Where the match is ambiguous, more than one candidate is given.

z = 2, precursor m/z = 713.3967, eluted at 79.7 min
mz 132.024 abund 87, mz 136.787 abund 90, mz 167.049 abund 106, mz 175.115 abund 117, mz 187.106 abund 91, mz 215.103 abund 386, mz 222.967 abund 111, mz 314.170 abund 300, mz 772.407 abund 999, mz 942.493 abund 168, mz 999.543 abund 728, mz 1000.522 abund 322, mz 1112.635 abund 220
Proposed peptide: VDVLGGLPGVWSAR (0.90)
Modifications: none
Molecular formula: C65H104N18O18
Calculated monoisotopic mass: 1424.7776 Da
Mass error: +0.9 ppm
Share of listed intensity explained: 73%
Taxon: Streptococcus pneumoniae
Peak annotations:
ion	m/z
a2+	187.11
b2+	215.10
b3+	314.17
y7+	772.41
y10+	999.54
y11+	1112.64

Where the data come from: The study covers Streptococcus pneumoniae TIGR4 and Streptococcus pneumoniae D39. Experimental condition: strain: D39; genotype: wild type; material: cell lysate; extract: size-exclusion fractions 4-5, >10 kDa, SDS-PAGE band. Cleavage enzyme: trypsin. The mass spectrometer was Q Exactive HF.